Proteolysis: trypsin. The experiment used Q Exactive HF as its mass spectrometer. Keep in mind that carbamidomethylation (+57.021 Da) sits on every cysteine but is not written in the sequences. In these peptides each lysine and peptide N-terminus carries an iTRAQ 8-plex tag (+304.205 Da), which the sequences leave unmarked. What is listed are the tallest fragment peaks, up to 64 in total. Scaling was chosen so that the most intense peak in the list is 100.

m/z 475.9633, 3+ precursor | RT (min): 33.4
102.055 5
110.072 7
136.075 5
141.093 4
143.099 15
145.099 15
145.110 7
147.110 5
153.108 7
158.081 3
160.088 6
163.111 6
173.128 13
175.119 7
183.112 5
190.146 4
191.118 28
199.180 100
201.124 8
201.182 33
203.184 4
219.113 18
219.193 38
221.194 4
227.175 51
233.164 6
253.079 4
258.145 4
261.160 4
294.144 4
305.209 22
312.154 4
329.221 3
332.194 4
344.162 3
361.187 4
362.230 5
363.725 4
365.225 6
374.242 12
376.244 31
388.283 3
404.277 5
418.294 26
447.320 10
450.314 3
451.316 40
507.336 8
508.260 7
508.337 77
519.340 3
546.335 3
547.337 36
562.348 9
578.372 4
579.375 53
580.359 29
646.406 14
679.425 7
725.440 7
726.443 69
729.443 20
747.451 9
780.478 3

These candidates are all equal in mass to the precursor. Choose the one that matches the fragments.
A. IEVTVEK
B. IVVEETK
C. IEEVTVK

A - IEVTVEK. Totals of matched b and y ions: 8 for A, 2 for B and 3 for C.

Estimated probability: 0.99
Marked peaks:
- y1, 451.32
- y2, 580.36
- y3, 679.43
- y4, 780.48
- b1, 418.29
- b2, 547.34
- b3, 646.41
- b4, 747.45
- y2-H2O, 562.35
- b4-H2O, 729.44
- a2, 519.34
- E immonium, 102.06
- intact tag, 305.21